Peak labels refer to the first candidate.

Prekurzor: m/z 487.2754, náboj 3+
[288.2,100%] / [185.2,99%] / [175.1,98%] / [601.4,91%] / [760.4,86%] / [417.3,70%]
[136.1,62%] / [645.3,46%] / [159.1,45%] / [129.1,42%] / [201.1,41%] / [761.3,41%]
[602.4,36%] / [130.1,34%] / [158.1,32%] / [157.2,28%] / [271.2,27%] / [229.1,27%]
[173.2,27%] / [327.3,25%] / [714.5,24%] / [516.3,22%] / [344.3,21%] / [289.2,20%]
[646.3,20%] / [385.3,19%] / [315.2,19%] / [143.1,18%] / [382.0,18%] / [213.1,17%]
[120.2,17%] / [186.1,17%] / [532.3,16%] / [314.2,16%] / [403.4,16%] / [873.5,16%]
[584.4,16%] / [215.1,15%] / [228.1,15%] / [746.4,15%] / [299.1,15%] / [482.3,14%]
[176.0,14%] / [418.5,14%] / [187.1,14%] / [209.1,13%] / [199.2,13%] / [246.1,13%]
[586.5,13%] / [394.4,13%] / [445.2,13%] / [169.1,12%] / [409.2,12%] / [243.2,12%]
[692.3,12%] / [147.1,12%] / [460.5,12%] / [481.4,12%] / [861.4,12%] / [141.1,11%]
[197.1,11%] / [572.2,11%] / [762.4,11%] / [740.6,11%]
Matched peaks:
y1 175.1
y2 288.2
y3 417.3
y3^2 209.1
y5 601.4
y6 714.5
b3 344.3
b4 445.2
b7 746.4
y5-NH3 584.4
p-H2O^3 481.4
y5+i 602.4
Likeliest peptide: TNKTTAELLAELR - very strong
PTMs: none
Chemical formula: C62H110N18O22
Theoretical neutral mass: 1458.8042 Da
Mass error: +0.1 ppm
Intensity explained: 30%
Backbone bonds with an ion: 7 of 12
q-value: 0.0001
Species: Mycolicibacterium smegmatis
Order taken from the database: T1-K3, T5-E7, L9-A10

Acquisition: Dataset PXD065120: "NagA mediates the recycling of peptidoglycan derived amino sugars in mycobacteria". Origin (species): Mycolicibacterium smegmatis. Sample details: material: whole cells; medium: Middlebrook 7H9; time: mid-exponential phase (OD600 0.8); genotype: wild type. The sample was digested using trypsin. Instrument: Orbitrap Fusion. The fragment scans are low resolution (about ±0.5 m/z).